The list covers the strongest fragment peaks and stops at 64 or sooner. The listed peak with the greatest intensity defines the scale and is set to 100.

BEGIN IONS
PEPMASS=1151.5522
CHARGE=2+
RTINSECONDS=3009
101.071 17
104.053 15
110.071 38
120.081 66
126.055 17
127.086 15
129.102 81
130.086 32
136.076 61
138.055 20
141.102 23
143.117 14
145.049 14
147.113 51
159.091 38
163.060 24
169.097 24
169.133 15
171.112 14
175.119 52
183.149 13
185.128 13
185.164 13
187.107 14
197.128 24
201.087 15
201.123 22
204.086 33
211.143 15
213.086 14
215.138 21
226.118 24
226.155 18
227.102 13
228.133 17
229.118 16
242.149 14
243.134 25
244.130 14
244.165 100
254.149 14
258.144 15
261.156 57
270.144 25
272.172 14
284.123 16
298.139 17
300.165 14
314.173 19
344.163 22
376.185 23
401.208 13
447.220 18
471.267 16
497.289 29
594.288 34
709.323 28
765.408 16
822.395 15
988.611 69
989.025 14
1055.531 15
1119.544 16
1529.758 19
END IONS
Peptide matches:
- M(+15.99)PVESNVHSIADLALDFADNK 90%
Mods: oxidation on M1
Molecular formula: C99H156N26O35S
Error: -2.1 ppm
Backbone bonds with an ion: 8 of 20
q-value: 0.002
Neutral mass: 2301.090 Da
Order taken from the database: M1-V3, E4-V7, H8-A14, L15-D16
Peaks accounted for:
* 147.11 = y1
* 261.16 = y2
* 376.19 = y3
* 447.22 = y4
* 594.29 = y5
* 822.40 = y7
* 1529.76 = y14
* 344.16 = b3
* 129.10 = y1-H2O
* 130.09 = y1-NH3
* 244.13 = y2-NH3
* 104.05 = imm. M
* 110.07 = imm. H
* 120.08 = imm. F

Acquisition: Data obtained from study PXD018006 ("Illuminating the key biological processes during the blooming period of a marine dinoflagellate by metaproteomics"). The sample derives from Prorocentrum donghaiense. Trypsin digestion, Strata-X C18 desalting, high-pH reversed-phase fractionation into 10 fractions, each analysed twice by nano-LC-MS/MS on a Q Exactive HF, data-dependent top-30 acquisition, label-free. Recorded for this sample: material: cells (field phytoplankton); setting: coastal sea, dinoflagellate bloom area; extract: tryptic peptides, high-pH reversed-phase fraction. For digestion, trypsin was used. MS2 spectra: HCD, acquired on Q Exactive HF.